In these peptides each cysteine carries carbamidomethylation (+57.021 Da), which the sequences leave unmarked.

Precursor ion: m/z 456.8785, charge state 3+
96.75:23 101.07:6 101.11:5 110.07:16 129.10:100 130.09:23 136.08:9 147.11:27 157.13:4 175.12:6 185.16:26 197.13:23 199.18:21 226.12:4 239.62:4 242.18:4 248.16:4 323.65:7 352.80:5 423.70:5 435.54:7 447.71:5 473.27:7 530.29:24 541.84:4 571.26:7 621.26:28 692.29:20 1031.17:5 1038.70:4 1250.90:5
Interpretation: ARDYDAM(ox)GPQTK
Confidence in the match: 99%
PTMs: oxidation on M7
Chemical formula: C56H89N17O21S
Precursor mass error: -0.2 ppm
Bond coverage: 6 of 11
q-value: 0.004
Protein match: RuvB-like helicase (TRIADDRAFT_36940, B3RKS2)
Protein positions: 213-224
Fragment assignments: 101.07 [imm Q], 101.11 [imm K], 129.10 [y1-H2O], 130.09 [y1-NH3], 136.08 [imm Y], 147.11 [y1], 248.16 [y2], 435.54 [precursor-CH4SO³⁺], 473.27 [y4], 530.29 [y5], 621.26 [b5], 692.29 [b6]

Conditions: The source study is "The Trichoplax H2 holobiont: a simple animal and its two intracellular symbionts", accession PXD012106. The biological source of the sample is Trichoplax sp. H2. Recorded for this sample: material: whole animals. Proteins were cut into peptides with trypsin. These are HCD spectra acquired on Q Exactive.